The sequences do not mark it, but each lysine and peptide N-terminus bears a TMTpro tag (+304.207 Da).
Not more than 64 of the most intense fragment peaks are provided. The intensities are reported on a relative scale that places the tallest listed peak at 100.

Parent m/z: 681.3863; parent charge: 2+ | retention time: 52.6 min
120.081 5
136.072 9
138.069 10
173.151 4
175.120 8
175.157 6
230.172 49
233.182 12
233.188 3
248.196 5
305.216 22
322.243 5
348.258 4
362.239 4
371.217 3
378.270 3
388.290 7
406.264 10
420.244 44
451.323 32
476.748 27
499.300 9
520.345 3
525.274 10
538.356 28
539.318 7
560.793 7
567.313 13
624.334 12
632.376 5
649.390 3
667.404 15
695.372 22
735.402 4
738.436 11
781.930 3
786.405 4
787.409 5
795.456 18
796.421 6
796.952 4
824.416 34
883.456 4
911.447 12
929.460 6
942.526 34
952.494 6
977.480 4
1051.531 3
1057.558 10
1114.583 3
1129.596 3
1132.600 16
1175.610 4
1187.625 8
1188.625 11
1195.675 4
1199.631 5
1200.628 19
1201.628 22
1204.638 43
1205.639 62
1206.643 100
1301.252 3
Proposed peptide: DFGAESK
Confidence: 99%
Theoretical neutral mass: 1360.7484 Da
Mass error: +7.1 ppm
Explained intensity: 37%
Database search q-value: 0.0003
From protein: Serine/threonine-protein kinase SMG1 (Smg1, Q8BKX6)
Organism: Mus musculus
Neutral mass: 1360.758 Da
Fragment matches:
mz,ion
120.081,imm(F)
305.216,intact tag
420.244,b1
451.323,y1
520.345,y2-H2O
538.356,y2
539.318,a2
567.313,b2
624.334,b3
649.390,y3-H2O
667.404,y3
695.372,b4
738.436,y4
795.456,y5
796.421,a5
824.416,b5
883.456,a6
911.447,b6
942.526,y6

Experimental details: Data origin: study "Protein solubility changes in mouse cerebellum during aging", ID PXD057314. Origin (species): Mus musculus. The sample: run type: fraction series; material: cerebellum; fraction: 64. The sample was digested using trypsin. Mass spectrometer: Orbitrap Exploris 480. Fragmentation method: HCD.